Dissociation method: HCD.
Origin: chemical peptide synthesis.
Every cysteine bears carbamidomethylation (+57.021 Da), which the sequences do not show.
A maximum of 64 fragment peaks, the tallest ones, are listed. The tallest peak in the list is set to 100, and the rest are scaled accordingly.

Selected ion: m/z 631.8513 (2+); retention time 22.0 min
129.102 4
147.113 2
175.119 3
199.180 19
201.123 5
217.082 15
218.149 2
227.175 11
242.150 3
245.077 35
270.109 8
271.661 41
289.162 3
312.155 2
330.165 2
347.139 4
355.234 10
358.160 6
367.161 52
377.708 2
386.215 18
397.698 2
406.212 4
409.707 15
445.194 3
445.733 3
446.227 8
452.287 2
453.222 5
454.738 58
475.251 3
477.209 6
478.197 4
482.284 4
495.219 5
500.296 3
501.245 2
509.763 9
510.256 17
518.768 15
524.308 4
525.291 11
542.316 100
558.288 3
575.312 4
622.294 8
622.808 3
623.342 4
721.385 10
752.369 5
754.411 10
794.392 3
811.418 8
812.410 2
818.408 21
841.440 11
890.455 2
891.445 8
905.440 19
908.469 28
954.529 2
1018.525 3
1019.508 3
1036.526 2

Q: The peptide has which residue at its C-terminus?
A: The residue is arginine (R).

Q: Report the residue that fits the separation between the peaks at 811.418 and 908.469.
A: The interval measures 97.051 and matches proline (P), residue mass 97.053.

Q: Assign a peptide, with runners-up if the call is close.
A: LIQPPGDPRGGR
Confidence in the match: 0.99

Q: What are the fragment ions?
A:
y5 542.316
y9 2+ 454.738
int(PPGD) 367.161
y9 908.469
a2 199.180
y10-NH3 2+ 510.256
y10 2+ 518.768
b2 227.175
y5-NH3 525.291
b3 355.234
b7 721.385
y10-H2O 2+ 509.763
y9-NH3 2+ 446.227
y8 811.418
int(PGD) 270.109
y9-NH3 891.445
y11 2+ 575.312
precursor-NH3 2+ 623.342
y8 2+ 406.212
int(IQ) 242.150
y10-H2O 1018.525
y10-NH3 1019.508
y3 289.162
y9-H2O 2+ 445.733
y8-NH3 794.392
y1 175.119
y8-NH3 2+ 397.698
b4 452.287
y10 1036.526
y9-H2O 890.455

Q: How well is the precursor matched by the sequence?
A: A theoretical m/z of 631.8518 puts the error at -0.8 ppm.

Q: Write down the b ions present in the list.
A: b2, b3, b4 and b7.

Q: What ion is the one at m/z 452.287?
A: Assignment for m/z 452.287: b4, i.e. the first 4 residues (LIQP), charge 1+.

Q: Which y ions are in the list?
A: y1, y3, y5, y8, y9, y10 and y11.